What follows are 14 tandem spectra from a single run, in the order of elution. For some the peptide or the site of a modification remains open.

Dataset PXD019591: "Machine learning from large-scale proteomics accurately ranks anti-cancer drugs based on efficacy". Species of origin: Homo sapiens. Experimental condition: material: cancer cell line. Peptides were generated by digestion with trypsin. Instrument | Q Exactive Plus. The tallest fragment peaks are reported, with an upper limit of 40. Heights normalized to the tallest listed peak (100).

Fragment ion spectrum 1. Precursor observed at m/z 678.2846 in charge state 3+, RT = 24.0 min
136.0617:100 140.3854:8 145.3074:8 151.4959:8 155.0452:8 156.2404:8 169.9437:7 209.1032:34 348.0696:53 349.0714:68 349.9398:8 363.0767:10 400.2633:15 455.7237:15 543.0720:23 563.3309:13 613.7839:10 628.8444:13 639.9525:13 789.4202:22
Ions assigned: b2 at 209.1032, y6 at 789.4202, y3 at 400.2633, y4 at 563.3309
Suggested sequence: HAYEGSSSGNSS[Phospho]PEYPRK
Chance of being right: 30%
Could also be: HAYEGSS[Phospho]SGNSSPEYPRK [5%]; HAYEGSSS[Phospho]GNSSPEYPRK [5%]; HAYEGSSSGNS[Phospho]SPEYPRK [5%]
The peaks do not settle the modification site.

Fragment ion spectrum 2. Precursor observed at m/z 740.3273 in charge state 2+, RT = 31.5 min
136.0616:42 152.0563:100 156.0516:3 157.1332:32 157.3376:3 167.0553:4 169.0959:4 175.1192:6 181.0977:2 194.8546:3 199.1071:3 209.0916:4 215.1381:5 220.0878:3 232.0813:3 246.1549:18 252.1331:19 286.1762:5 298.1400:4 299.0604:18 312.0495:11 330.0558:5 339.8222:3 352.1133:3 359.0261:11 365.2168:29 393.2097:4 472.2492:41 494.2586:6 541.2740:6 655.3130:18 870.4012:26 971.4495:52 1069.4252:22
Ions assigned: y9-H3PO4 at 971.4495, y4 at 472.2492, y8-H3PO4 at 870.4012, y9 at 1069.4252, y6-H3PO4 at 655.3130, y2 at 246.1549, b5-H2O at 494.2586, y5-H3PO4 at 541.2740, y1 at 175.1192, IT internal at 215.1381, AIT internal at 286.1762, PA internal at 169.0959, b2-H2O at 209.0916, b4-H2O at 393.2097, b3 at 298.1400, a2 at 199.1071
Suggested sequence: EPAITSQNS[Phospho]PEAR
Chance of being right: 99%
Could also be: none

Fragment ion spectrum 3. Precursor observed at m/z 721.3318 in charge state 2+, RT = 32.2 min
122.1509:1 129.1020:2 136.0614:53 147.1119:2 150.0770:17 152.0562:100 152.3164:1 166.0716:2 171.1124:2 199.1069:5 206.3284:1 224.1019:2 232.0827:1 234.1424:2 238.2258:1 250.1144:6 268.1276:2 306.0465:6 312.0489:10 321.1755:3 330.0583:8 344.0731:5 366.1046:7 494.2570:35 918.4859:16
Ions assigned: y10-H3PO4++ at 494.2570, y9 at 918.4859, y3 at 321.1755, y1 at 147.1119, y1-H2O at 129.1020, y2 at 234.1424
Suggested sequence: SAPTS[Phospho]PTATNISSK
Chance of being right: 85%
Could also be: none

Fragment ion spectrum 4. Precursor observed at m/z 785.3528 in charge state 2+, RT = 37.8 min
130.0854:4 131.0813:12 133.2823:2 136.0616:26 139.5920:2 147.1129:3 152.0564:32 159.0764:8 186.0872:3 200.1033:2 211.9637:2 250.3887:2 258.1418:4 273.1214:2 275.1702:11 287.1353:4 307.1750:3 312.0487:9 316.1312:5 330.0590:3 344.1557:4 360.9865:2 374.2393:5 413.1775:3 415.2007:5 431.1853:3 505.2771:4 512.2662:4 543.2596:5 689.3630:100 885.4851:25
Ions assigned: y6 at 689.3630, y8 at 885.4851, a2 at 131.0813, y2 at 275.1702, b2 at 159.0764, y3 at 374.2393, VPSM internal at 415.2007, PSMVQ internal at 543.2596, PSM internal at 316.1312, b3 at 287.1353, y4 at 505.2771, y2-NH3 at 258.1418, b4 at 344.1557, y1-NH3 at 130.0854, b5 at 431.1853, b5-H2O at 413.1775, y1 at 147.1129, QG internal at 186.0872, AQ internal at 200.1033, QGS internal at 273.1214
Suggested sequence: SAQGSSS[Phospho]PVPSMVQK
Chance of being right: 75%
Could also be: SAQGSS[Phospho]SPVPSMVQK [20%]
The peaks do not settle the modification site.

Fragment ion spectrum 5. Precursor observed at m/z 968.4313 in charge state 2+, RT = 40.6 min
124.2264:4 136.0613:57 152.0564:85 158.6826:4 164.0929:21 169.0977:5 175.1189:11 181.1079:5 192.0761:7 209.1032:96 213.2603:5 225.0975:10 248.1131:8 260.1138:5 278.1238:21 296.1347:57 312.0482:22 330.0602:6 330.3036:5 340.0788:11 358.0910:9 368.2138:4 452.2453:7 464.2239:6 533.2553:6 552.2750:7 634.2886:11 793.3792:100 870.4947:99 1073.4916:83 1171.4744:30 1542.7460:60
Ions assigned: y7 at 793.3792, b2 at 209.1032, y10-H3PO4 at 1073.4916, y15-H3PO4 at 1542.7460, b3 at 296.1347, y10 at 1171.4744, b3-H2O at 278.1238, y1 at 175.1189, b7-H2O at 634.2886, HS internal at 225.0975, y4 at 552.2750, b5 at 464.2239, PA internal at 169.0977, a2 at 181.1079
Suggested sequence: AHSPASTLPNS[Phospho]PGSTFER
Chance of being right: 90%
Could also be: none

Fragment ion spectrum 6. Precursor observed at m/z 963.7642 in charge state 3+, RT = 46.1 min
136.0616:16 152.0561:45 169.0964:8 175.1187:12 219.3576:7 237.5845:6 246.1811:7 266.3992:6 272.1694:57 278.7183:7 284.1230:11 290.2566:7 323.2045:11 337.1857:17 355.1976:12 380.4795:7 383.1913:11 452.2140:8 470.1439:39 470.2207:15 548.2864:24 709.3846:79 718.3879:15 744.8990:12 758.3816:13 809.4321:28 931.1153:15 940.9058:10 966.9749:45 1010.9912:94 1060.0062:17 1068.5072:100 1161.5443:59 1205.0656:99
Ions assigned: y21-H3PO4++ at 1068.5072, y23-H3PO4++ at 1205.0656, y20-H3PO4++ at 1010.9912, y13-H3PO4++ at 709.3846, y22-H3PO4++ at 1161.5443, y2 at 272.1694, y15-H3PO4++ at 809.4321, y10-H3PO4++ at 548.2864, p-H3PO4+++ at 931.1153, b5 at 470.2207, y13++ at 758.3816, y14-H3PO4++ at 744.8990, y1 at 175.1187, a4 at 355.1976, PPK internal at 323.2045, b3 at 284.1230, b4 at 383.1913, b19++ at 940.9058, AP internal at 169.0964, b5-H2O at 452.2140
Suggested sequence: [Gln->pyro-Glu]-QATVSWDSGGSDEAPPKPSRPGYPS[Phospho]PR
Chance of being right: 80%
Could also be: [Gln->pyro-Glu]-QATVSWDSGGSDEAPPKPS[Phospho]RPGYPSPR [5%]
The peaks do not settle the modification site.

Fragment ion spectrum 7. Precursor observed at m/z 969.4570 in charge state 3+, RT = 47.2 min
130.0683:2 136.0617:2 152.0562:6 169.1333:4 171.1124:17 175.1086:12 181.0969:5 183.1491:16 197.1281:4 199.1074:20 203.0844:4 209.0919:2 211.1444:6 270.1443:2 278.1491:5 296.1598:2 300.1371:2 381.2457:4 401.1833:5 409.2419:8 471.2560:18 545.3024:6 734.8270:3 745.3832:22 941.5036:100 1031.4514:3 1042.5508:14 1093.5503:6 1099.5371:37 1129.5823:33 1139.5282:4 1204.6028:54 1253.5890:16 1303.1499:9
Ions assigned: y8 at 941.5036, y23-H3PO4++ at 1204.6028, y21-H3PO4++ at 1099.5371, y10 at 1129.5823, y6 at 745.3832, PT internal at 199.1074, y8++ at 471.2560, VA internal at 171.1124, y23++ at 1253.5890, PI-CO internal at 183.1491, y9 at 1042.5508, PTPI internal at 409.2419, PI internal at 211.1444, y4 at 545.3024, b4 at 401.1833, PT-H2O internal at 181.0969, PTP-H2O internal at 278.1491, y21-H2O++ at 1139.5282, PV-CO internal at 169.1333, b2 at 203.0844, PV internal at 197.1281, APT internal at 270.1443, b3 at 300.1371, PTP internal at 296.1598
Suggested sequence: MAPTPIPTRS[Phospho]PSDSSTASTPVAEQIER
Chance of being right: 40%
Could also be: MAPTPIPTRSPSDSS[Phospho]TASTPVAEQIER [15%]; MAPTPIPTRSPSDS[Phospho]STASTPVAEQIER [10%]; MAPTPIPTRSPS[Phospho]DSSTASTPVAEQIER [10%]
The peaks do not settle the modification site.

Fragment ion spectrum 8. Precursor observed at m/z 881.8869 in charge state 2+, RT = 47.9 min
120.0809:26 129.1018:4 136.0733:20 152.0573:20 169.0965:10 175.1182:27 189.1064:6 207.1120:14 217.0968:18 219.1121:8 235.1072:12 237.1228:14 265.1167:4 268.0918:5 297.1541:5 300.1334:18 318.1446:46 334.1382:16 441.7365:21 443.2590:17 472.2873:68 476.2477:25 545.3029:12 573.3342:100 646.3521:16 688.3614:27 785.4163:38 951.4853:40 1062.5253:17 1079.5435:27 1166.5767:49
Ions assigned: y5 at 573.3342, y4 at 472.2873, y11-H3PO4 at 1166.5767, b3-H2O at 318.1446, y9-H3PO4 at 951.4853, y7 at 785.4163, y1 at 175.1182, y6 at 688.3614, y10-H3PO4 at 1079.5435, imm. F at 120.0809, y9-H3PO4++ at 476.2477, y8++ at 441.7365, imm. Y at 136.0733, b2-H2O at 217.0968, a2 at 207.1120, TY-CO internal at 237.1228, b2 at 235.1072, TY internal at 265.1167
Suggested sequence: FSTYSQS[Phospho]PPDTPSLR
Chance of being right: 99%
Could also be: none

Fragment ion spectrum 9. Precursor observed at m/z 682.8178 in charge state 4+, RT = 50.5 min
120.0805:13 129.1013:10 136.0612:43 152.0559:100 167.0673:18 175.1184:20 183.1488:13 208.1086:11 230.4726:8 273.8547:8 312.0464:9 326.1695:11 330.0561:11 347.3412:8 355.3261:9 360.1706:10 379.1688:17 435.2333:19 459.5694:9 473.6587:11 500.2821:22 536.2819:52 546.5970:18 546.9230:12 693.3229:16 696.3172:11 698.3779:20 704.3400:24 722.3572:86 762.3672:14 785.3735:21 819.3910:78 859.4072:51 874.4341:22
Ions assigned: y5 at 722.3572, y4 at 536.2819, y6 at 859.4072, b7 at 704.3400, b9 at 874.4341, y1 at 175.1184, y3 at 435.2333, b4 at 379.1688, y11-NH3++ at 693.3229, PLD internal at 326.1695
Suggested sequence: GPSHPLDLGTSS[Phospho]PNTSQIHWTPYR
Chance of being right: 50%
Could also be: GPSHPLDLGTSSPNTS[Phospho]QIHWTPYR [15%]; GPSHPLDLGTS[Phospho]SPNTSQIHWTPYR [10%]; GPSHPLDLGTSSPNT[Phospho]SQIHWTPYR [5%]
The peaks do not settle the modification site.

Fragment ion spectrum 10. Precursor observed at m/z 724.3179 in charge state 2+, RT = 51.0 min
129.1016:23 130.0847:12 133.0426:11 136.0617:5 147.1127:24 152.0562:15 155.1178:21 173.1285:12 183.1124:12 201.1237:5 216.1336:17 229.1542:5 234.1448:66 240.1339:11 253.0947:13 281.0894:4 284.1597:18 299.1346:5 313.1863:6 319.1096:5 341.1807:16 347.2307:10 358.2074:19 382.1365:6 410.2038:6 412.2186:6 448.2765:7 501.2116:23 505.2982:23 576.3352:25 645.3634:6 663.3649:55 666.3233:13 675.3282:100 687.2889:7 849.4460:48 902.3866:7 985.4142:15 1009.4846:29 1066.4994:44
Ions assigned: p-H3PO4++ at 675.3282, y2 at 234.1448, y7 at 663.3649, y8 at 849.4460, y10 at 1066.4994, y9 at 1009.4846, y6 at 576.3352, y1 at 147.1127, y1-H2O at 129.1016, b5-H3PO4 at 501.2116, y5 at 505.2982, b3-H3PO4 at 284.1597, y2-H2O at 216.1336, b4-H3PO4 at 341.1807, a2 at 253.0947, y1-NH3 at 130.0847, b2-H3PO4 at 183.1124, IS-CO internal at 173.1285, imm. C(cam) at 133.0426, y3 at 347.2307, b6-H3PO4 at 687.2889, y4 at 448.2765, b9-H3PO4 at 902.3866, b3 at 382.1365, IS internal at 201.1237, TGC[Carbamidomethyl] internal at 319.1096, b2 at 281.0894
Suggested sequence: S[Phospho]LTGC[Carbamidomethyl]WSAGTISK
Chance of being right: 85%
Could also be: SLT[Phospho]GC[Carbamidomethyl]WSAGTISK [10%]
The peaks do not settle the modification site.

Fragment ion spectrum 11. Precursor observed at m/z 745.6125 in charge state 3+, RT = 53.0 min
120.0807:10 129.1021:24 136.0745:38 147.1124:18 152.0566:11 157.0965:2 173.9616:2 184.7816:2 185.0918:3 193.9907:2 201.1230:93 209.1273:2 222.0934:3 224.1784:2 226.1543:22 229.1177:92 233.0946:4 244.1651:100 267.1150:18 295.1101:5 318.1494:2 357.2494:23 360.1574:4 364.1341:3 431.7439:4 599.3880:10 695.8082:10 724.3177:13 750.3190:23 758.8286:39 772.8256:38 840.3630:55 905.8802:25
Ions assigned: y2 at 244.1651, a2 at 201.1230, b2 at 229.1177, imm. Y at 136.0745, y1-H2O at 129.1021, y3 at 357.2494, y2-H2O at 226.1543, y1 at 147.1124, MY-CO internal at 267.1150, y13-H3PO4++ at 724.3177, y12-H3PO4++ at 695.8082, imm. F at 120.0807, y5 at 599.3880, MY internal at 295.1101, b3 at 360.1574
Suggested sequence: VEMYS[Phospho]GS[Phospho]DDDDDFNKLPK
Chance of being right: 50%
Could also be: VEMY[Phospho]SGS[Phospho]DDDDDFNKLPK [35%]
The peaks do not settle the modification site.

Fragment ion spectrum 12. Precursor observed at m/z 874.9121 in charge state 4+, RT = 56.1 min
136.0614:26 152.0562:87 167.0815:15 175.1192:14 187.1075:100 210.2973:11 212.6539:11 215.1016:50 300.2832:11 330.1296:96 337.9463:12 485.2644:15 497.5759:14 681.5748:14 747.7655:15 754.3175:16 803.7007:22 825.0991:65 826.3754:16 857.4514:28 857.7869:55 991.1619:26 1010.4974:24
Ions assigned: a2 at 187.1075, b3 at 330.1296, y22+++ at 825.0991, y23+++ iso1 at 857.7869, b2 at 215.1016, y23+++ at 857.4514, y9 at 1010.4974, y1 at 175.1192
Suggested sequence: DVDVSEDS[Phospho]PPPLPERTPESFVLASEHNTPVR
Chance of being right: 35%
Could also be: DVDVSEDSPPPLPERT[Phospho]PESFVLASEHNTPVR [10%]; DVDVS[Phospho]EDSPPPLPERTPESFVLASEHNTPVR [5%]; DVDVSEDSPPPLPERTPES[Phospho]FVLASEHNTPVR [5%]
The peaks do not settle the modification site.

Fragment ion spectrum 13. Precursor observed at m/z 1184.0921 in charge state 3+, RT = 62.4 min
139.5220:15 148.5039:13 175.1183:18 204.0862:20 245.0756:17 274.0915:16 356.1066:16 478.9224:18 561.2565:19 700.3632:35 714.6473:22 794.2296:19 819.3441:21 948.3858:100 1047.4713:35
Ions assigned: y7 at 948.3858, y6 at 819.3441, y4 at 561.2565, y1 at 175.1183, ED internal at 245.0756
Suggested sequence: YEDEVFGDS[Phospho]EPELDEES[Phospho]EDEVEEEQEER
Chance of being right: 50%
Could also be: Y[Phospho]EDEVFGDS[Phospho]EPELDEESEDEVEEEQEER [5%]
The peaks do not settle the modification site.

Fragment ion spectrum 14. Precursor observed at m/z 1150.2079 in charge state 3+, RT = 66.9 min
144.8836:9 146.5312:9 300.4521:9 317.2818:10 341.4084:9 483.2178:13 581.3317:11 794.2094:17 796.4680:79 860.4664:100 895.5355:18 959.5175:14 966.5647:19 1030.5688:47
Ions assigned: y8 at 860.4664, y8-CH4SO at 796.4680, y10 at 1030.5688, y9-CH4SO at 895.5355, y9 at 959.5175, PQAAD internal at 483.2178
Suggested sequence: SC[Carbamidomethyl]SPS[Phospho]PVSPQVQPQAADTISDSVAVPASLLGM[Oxidation]R
Chance of being right: 15%
Could also be: SC[Carbamidomethyl]S[Phospho]PSPVSPQVQPQAADTISDSVAVPASLLGM[Oxidation]R [15%]; SC[Carbamidomethyl]SPSPVS[Phospho]PQVQPQAADTISDSVAVPASLLGM[Oxidation]R [10%]; SC[Carbamidomethyl]SPSPVSPQVQPQAADTIS[Phospho]DSVAVPASLLGM[Oxidation]R [10%]
The peaks do not settle the modification site.